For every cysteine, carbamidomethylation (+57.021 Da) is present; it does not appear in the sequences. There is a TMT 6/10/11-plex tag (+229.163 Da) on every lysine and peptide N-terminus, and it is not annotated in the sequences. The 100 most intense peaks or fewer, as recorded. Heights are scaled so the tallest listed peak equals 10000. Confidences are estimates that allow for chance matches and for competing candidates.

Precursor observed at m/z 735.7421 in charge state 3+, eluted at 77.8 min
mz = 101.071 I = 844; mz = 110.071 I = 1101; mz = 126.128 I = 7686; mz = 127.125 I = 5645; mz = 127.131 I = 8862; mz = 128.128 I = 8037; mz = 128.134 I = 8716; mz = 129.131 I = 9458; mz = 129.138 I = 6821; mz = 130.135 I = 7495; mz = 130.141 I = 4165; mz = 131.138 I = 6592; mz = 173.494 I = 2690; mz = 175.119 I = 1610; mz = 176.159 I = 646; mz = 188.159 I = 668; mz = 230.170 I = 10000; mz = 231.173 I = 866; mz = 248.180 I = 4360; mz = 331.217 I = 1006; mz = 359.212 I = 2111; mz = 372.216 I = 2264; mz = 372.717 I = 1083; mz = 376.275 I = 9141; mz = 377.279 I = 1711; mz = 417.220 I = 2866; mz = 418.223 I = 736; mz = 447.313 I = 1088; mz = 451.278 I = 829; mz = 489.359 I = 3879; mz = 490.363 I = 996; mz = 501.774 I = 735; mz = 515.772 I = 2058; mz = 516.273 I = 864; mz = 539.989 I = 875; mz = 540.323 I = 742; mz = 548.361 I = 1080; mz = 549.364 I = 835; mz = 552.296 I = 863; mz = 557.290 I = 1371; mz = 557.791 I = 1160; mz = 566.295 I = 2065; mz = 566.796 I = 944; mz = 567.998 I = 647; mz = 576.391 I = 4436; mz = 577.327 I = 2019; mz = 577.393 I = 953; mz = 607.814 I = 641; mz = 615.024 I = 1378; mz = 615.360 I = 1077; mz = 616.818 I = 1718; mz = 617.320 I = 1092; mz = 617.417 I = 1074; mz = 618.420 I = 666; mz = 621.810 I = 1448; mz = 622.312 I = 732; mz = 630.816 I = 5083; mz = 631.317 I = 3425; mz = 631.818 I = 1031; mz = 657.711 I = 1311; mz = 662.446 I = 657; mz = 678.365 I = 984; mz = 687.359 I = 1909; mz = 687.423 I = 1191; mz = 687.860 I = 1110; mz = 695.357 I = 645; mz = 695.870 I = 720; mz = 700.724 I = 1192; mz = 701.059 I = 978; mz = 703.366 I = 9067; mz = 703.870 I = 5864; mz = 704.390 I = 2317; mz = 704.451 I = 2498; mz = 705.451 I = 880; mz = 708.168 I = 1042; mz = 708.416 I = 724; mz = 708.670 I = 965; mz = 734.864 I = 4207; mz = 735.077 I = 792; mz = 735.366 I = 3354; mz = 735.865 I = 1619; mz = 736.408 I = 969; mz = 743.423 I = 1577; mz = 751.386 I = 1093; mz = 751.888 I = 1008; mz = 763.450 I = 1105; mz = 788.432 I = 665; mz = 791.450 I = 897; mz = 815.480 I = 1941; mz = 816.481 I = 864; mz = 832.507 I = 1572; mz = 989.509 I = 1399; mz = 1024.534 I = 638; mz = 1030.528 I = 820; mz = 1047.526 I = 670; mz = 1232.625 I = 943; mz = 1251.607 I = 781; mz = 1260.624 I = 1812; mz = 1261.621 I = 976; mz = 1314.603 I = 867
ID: RLEDASETELQQSIK
Est. probability: 0.99
Calculated monoisotopic mass: 2204.2054 Da | Error: -0.4 ppm | Matched intensity: 65% | Bond coverage: 9 of 14 | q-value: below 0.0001 | Order not shown by the fragments: R1-D4, A5-E7
Explained peaks: 101.071 -> immonium Q | 126.128 -> reporter | 127.125 -> reporter | 127.131 -> reporter | 128.128 -> reporter | 128.134 -> reporter | 129.131 -> reporter | 129.138 -> reporter | 130.135 -> reporter | 130.141 -> reporter | 131.138 -> reporter | 230.170 -> cleaved tag | 231.173 -> cleaved tag isotope | 372.216 -> b(4)++ | 372.717 -> b(4)++ isotope | 376.275 -> y(1)+ | 377.279 -> y(1)+ isotope | 489.359 -> y(2)+ | 490.363 -> y(2)+ isotope | 515.772 -> b(7)++ | 516.273 -> b(7)++ isotope | 557.290 -> b(8)-H2O++ | 557.791 -> b(8)-H2O++ isotope | 566.295 -> b(8)++ | 566.796 -> b(8)++ isotope | 576.391 -> y(3)+ | 577.393 -> y(3)+ isotope | 621.810 -> b(9)-H2O++ | 622.312 -> b(9)-H2O++ isotope | 630.816 -> b(9)++ | 631.317 -> b(9)++ isotope | 631.818 -> b(9)++ 2nd isotope | 687.359 -> b(10)++ | 687.423 -> y(4)-NH3+ | 687.860 -> b(10)++ isotope | 704.451 -> y(4)+ | 705.451 -> y(4)+ isotope | 743.423 -> b(4)+ | 751.386 -> b(11)++ | 751.888 -> b(11)++ isotope | 815.480 -> y(5)-NH3+ | 816.481 -> y(5)-NH3+ isotope | 832.507 -> y(5)+ | 1030.528 -> b(7)+ | 1232.625 -> a(9)+ | 1260.624 -> b(9)+ | 1261.621 -> b(9)+ isotope

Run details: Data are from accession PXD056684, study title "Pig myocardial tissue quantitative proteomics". Taxonomy: Sus scrofa domesticus. The sample was digested using trypsin. Instrument = Orbitrap Fusion; fragmentation = HCD.